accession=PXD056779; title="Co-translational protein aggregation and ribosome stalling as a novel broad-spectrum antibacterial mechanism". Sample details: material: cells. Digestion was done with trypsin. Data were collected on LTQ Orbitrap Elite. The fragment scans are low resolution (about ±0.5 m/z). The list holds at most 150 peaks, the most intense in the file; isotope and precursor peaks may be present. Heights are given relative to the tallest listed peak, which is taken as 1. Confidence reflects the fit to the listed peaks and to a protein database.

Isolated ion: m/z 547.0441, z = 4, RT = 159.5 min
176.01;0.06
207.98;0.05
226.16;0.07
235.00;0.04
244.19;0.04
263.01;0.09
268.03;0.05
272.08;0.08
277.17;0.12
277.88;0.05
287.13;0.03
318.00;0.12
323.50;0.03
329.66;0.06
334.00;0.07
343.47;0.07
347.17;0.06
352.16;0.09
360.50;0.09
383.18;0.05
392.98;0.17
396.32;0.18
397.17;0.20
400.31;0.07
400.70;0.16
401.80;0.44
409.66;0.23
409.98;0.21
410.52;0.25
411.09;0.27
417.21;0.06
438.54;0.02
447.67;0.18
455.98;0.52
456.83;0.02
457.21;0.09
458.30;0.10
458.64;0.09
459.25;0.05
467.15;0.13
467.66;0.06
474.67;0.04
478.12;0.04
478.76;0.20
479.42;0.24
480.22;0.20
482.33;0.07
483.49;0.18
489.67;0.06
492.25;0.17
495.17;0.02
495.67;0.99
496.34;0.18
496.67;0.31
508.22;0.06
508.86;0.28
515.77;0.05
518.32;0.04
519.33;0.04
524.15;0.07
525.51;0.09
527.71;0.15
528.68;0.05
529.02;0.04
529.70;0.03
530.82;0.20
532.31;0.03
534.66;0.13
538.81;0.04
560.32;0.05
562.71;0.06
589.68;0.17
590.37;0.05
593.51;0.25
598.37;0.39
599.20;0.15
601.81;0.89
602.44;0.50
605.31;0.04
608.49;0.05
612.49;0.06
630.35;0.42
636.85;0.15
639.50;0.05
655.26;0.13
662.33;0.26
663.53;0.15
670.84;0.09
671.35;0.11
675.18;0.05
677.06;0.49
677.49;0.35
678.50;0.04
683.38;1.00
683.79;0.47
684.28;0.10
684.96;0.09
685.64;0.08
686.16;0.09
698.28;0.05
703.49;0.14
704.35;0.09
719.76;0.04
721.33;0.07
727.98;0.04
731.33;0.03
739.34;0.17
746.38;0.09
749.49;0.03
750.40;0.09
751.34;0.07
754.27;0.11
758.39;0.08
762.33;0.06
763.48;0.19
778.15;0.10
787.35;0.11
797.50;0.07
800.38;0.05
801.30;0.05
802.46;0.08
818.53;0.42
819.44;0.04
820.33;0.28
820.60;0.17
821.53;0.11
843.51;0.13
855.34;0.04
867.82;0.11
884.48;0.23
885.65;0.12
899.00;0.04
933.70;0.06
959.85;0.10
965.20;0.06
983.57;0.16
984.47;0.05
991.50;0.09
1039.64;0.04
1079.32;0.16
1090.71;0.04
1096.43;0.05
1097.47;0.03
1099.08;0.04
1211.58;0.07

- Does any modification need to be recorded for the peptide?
  No modification to report.

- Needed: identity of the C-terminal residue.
  The residue is lysine (K).

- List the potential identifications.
  GVDKYVSAYLVGDPLEFGKK
Match confidence: 99%

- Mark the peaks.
  244.19 [a3], 272.08 [b3], 400.31 [b4], 401.80 [y11^3+], 409.98 [y7^2+], 455.98 [y12^3+], 479.42 [y4], 492.25 [b9^2+], 495.67 [y9^2+], 508.86 [y14^3+], 598.37 [b11^2+], 601.81 [y11^2+], 608.49 [y5], 662.33 [b6], 663.53 [b6 isotope], 677.06 [y18^3+], 683.38 [y12^2+], 731.33 [b7-H2O], 749.49 [b7], 802.46 [b8-H2O], 818.53 [y7], 819.44 [y7 isotope], 820.33 [b8], 983.57 [b9], 984.47 [b9 isotope], 1096.43 [b10], 1097.47 [b10 isotope]

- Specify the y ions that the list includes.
  y4, y5, y7, y9, y11, y12, y14 and y18.

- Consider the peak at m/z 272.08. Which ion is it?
  The peak at m/z 272.08 belongs to b3, i.e. the first 3 residues (GVD), charge 1+.

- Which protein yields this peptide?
  ABC transporter periplasmic-binding protein YphF (yphF, P77269), residues 126 to 145.

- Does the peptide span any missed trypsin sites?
  Total missed: 2 (after K4 and K19).